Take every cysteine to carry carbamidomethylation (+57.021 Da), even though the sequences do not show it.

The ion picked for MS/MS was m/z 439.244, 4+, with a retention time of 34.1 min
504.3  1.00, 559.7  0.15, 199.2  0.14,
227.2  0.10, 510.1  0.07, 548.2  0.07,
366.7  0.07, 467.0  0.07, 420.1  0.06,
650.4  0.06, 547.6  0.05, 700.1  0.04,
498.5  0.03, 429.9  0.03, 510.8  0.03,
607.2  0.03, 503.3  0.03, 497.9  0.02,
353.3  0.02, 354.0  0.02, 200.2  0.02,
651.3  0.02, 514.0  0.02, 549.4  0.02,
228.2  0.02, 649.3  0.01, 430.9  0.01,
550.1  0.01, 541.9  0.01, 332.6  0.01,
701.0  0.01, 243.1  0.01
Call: LLEGEDAHLTQYK[+6.0201]PK[+6.0201] (about even)
Annotated peaks:
607.2	y10²⁺
700.1	y12²⁺
227.2	b2
199.2	a2

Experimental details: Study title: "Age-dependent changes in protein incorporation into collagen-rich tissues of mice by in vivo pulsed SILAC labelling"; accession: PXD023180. Organism(s): Mus musculus. The digestion used trypsin. Which fragmentation method? CID. The fragment scans are low resolution (about ±0.5 m/z).